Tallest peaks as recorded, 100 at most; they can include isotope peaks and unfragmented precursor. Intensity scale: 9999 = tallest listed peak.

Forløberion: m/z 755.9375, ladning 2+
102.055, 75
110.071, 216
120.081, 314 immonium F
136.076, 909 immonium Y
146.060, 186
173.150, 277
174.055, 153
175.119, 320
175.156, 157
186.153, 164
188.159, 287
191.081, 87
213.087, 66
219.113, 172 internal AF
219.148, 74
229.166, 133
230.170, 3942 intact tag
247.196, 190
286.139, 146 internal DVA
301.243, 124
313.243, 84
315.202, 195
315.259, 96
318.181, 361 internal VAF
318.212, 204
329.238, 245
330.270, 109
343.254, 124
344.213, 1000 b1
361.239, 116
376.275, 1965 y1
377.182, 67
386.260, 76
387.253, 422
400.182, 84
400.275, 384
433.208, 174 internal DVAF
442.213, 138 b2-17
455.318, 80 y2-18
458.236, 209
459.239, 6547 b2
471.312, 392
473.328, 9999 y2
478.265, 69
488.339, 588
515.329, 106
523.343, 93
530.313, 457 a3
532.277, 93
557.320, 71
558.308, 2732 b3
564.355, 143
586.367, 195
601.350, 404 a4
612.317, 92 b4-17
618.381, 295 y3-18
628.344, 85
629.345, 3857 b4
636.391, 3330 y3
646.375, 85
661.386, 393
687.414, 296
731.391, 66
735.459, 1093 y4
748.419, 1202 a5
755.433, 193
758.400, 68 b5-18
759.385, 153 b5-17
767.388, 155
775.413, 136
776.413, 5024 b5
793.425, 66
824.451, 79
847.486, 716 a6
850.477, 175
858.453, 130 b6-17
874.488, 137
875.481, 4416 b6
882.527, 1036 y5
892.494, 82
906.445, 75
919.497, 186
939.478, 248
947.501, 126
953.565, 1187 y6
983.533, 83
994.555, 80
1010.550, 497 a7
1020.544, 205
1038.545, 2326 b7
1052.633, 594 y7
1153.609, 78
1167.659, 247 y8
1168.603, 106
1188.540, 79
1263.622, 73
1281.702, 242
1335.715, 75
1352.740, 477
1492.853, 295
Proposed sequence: [TMT6plex]-NDVAFVYPK[TMT6plex]
Probability correct: 99%
Other possibilities: nothing close
PTMs: a TMT 6/10/11-plex tag on the N-terminus and a TMT 6/10/11-plex tag on K9
Elemental formula: C66[13C]8H113N13[15N]2O18
Calculated mass: 1509.8597 Da
Precursor error: +0.5 ppm
Share of listed intensity explained: 83%
Bonds covered: 8 of 8
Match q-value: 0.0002
Residues whose order the peaks leave open: none

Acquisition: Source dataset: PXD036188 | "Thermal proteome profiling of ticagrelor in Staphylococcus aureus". Sample origin: Staphylococcus aureus. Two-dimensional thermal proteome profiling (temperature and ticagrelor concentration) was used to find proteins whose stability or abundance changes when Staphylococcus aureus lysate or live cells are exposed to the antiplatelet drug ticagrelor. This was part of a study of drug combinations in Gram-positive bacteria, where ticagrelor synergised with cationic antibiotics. The digest was prepared with trypsin. Run on Q Exactive.